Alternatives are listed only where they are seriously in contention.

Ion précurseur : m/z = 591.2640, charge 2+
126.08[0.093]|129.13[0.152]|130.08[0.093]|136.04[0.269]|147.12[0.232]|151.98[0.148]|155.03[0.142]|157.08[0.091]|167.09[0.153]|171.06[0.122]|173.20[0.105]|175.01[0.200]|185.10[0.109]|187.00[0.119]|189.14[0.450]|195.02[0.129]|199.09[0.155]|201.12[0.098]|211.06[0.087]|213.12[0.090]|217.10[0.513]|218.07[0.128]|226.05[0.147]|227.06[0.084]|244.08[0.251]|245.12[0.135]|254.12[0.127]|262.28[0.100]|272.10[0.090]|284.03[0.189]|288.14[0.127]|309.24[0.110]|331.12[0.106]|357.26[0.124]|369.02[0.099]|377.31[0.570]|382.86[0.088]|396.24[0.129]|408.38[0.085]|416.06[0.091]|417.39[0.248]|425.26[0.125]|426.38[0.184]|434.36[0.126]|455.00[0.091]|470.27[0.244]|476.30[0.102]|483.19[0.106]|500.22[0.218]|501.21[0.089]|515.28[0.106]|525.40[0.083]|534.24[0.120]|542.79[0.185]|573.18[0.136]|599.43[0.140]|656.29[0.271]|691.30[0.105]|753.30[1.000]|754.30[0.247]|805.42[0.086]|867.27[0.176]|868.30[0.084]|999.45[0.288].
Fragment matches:
| m/z | ion |
|---|---|
| 157.08 | y1-H2O |
| 175.01 | y1 |
| 189.14 | a2 |
| 199.09 | b2-H2O |
| 217.10 | b2 |
| 288.14 | y2 |
| 331.12 | b3 |
| 357.26 | y3-H3PO4 |
| 377.31 | y7-H3PO4 2+ |
| 426.38 | y7 2+ |
| 455.00 | y3 |
| 470.27 | y4-H3PO4 |
| 483.19 | y8 2+ |
| 599.43 | y5-H3PO4 |
| 656.29 | y6-H3PO4 |
| 753.30 | y7-H3PO4 |
Top hit: SENPGEIS[+79.9663]LR, probability 99%
Mods: phosphorylation on S8 | Theoretical neutral mass: 1180.5125 Da | Precursor error: +0.8 ppm | Bonds covered: 5 of 9 | Measured neutral mass: 1180.513 Da

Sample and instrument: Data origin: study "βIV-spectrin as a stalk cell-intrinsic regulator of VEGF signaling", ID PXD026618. Sample origin: Mus musculus. The study asks how the cytoskeletal protein betaIV-spectrin regulates sprouting angiogenesis and VEGF receptor 2 signaling. Proteomes and phosphoproteomes of control and betaIV-spectrin knockdown (shRNA) mouse embryonic endothelial cells were compared by label-free LC-MS/MS. Conditions of this sample: material: endothelial cells; extract: phosphopeptide enrichment, TiO2. The instrument was Orbitrap Fusion Lumos. Low-resolution MS/MS; allow 0.5 m/z on fragment masses.